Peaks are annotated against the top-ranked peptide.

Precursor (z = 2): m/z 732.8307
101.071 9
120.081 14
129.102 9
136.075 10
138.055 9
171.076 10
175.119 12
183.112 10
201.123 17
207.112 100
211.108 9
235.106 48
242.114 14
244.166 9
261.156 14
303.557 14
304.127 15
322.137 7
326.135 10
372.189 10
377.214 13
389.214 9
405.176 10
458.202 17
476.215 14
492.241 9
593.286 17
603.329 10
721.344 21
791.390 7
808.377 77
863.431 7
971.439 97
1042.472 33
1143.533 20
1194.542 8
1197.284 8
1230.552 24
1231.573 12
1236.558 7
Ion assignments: {"y1 +R": 175.119, "y3 +TT": 377.214, "y4 +D": 492.241, "y5 +T": 593.286, "y6 +Q": 721.344, "y7 +S": 808.377, "y8 +Y": 971.439, "y9 +A": 1042.472, "y10 +T": 1143.533, "y11 +S": 1230.552, "b2 +SF": 235.106, "b3 +S": 322.137, "b3-H2O": 304.127, "b4-H2O": 405.176, "b5-H2O": 476.215, "a2": 207.112, "imm. Q": 101.071, "imm. F": 120.081, "imm. Y": 136.075}
First choice: SFSTAYSQTDTTR (prob. 0.99)
PTMs: none | Monoisotopic mass: 1463.6529 Da | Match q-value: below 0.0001 | Protein: Acyl-CoA dehydrogenase family member 11 (ACAD11, Q0P5G8) | Observed mass: 1463.647 Da

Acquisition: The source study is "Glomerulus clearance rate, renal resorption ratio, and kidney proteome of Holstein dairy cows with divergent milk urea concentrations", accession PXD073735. The material is from Bos taurus. Experimental condition: strain: German Holstein; material: kidney cortex and medulla; medium: total mixed ration, 15% crude protein. Digestion: trypsin. Spectrometer: Q Exactive HF.